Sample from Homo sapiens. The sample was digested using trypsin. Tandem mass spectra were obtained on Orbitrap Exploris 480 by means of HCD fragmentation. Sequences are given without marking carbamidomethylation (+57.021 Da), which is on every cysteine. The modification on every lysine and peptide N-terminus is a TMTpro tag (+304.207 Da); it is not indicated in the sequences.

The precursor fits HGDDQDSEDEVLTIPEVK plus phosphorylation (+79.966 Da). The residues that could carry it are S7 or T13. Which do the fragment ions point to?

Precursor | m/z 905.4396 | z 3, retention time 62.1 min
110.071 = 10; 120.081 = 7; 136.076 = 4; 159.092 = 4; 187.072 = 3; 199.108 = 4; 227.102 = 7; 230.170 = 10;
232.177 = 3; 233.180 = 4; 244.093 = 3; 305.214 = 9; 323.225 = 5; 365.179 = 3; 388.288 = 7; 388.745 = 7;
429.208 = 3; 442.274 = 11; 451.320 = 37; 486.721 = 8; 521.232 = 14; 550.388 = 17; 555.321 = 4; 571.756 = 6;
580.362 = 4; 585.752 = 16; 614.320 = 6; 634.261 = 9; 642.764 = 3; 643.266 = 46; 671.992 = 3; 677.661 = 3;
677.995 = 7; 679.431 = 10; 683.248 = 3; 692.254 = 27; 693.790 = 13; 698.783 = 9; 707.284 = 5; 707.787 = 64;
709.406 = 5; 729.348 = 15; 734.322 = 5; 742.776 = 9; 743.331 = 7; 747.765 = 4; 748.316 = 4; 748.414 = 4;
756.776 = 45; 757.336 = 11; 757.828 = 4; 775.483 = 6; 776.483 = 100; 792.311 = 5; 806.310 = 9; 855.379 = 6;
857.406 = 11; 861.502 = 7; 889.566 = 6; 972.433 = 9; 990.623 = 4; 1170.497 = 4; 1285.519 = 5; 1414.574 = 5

Compatible with b9^2 at 692.254, b10^2 at 756.776 and b11^2 at 806.310: S7. Not compatible: T13. It sits on S7: HGDDQDS(+79.97)EDEVLTIPEVK.

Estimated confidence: 99%
Fragment assignments:
451.32: y1
550.39: y2
679.43: y3
776.48: y4
388.75: y4^2
889.57: y5
990.62: y6
442.27: b1
614.32: b3
729.35: b4
365.18: b4^2
857.41: b5
429.21: b5^2
972.43: b6
486.72: b6^2
692.25: b9^2
756.78: b10^2
806.31: b11^2
521.23: b7-98^2
1170.50: b8-98
585.75: b8-98^2
1285.52: b9-98
643.27: b9-98^2
683.25: b9-18^2
1414.57: b10-98
707.79: b10-98^2
747.77: b10-18^2
199.11: int(PE-28)
227.10: int(PE)
244.09: int(DQ)
110.07: imm. H
305.21: cleaved tag